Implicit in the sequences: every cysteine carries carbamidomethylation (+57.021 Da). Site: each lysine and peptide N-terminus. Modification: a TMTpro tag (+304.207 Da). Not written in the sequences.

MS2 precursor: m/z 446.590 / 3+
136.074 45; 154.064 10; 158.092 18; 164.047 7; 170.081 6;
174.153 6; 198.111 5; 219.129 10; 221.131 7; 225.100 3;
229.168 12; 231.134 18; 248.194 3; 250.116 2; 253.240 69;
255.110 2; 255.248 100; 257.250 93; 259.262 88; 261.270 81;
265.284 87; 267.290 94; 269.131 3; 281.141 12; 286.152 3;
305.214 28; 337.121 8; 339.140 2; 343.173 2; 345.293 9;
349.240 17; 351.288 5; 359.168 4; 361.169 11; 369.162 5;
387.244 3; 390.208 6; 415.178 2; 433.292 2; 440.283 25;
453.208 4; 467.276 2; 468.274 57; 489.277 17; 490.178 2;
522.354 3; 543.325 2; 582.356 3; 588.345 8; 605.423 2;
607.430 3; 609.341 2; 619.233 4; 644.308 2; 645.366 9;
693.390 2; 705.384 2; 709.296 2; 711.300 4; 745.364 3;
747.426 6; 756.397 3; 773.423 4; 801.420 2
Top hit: YPQGVVSQR
Conf.: near certain
Calculated monoisotopic mass: 1336.7424 Da
Explained intensity: 21%
Bonds covered: 6 of 8
Precursor neutral mass: 1336.748 Da
Order taken from the database: S7-R9
What each peak is: 468.274 -> b1, 136.074 -> imm(Y), 305.214 -> intact tag, 440.283 -> a1, 158.092 -> y1-NH3, 489.277 -> y4, 645.366 -> y6, 588.345 -> y5, 390.208 -> y3, 773.423 -> y7, 286.152 -> y2-NH3, 756.397 -> y7-NH3, 693.390 -> b3

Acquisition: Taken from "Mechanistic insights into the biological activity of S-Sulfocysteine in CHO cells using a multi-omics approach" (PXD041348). The analysed material came from Cricetulus griseus. Conditions of this sample: run type: fraction series; strain: CHO-K1 GS; material: cells; extract: tryptic peptides, high pH reversed-phase fraction; fraction: fraction 2. Proteins were subjected to digestion with trypsin. Instrument used: timsTOF Pro.